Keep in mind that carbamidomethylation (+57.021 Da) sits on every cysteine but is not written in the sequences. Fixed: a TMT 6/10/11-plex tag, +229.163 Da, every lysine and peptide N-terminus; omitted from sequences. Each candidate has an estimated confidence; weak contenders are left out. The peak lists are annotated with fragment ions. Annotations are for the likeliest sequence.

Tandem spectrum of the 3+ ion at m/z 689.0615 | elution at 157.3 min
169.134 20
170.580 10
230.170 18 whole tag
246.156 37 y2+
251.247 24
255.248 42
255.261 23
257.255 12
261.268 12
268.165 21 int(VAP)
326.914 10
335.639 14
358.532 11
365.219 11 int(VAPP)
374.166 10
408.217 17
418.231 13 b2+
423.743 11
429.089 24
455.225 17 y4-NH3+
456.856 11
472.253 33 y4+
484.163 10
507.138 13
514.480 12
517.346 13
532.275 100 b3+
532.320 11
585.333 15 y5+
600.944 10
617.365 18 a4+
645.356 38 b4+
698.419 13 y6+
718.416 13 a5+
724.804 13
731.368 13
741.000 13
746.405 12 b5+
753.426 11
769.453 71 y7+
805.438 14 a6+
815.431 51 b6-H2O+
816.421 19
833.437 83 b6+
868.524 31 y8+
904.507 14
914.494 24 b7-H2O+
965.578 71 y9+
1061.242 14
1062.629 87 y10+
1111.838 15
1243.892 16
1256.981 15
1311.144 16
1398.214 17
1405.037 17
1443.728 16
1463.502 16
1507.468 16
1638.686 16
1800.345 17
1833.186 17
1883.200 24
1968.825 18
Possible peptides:
- MGNLTSVAPPVALLPEAR	near certain
Mods: only the fixed ones
Monoisotopic mass: 2064.1604 Da
Error: +1.1 ppm
Backbone bonds with an ion: 13 of 17
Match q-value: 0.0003
Neutral mass: 2064.163 Da
Residues the ladder does not order: M1-G2, V7-A8, P15-E16, A17-R18

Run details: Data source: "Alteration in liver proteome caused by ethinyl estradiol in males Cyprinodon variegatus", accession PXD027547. The sample was prepared from Cyprinodon variegatus. Conditions of this sample: run type: fraction series; material: liver; sex: male; TMT mix: 5 ethinyl estradiol 100 ng/L pools and 5 solvent control (DMSO) pools; time: 7 days exposure. Protease: trypsin. Mass spectrometer used: LTQ Orbitrap Elite.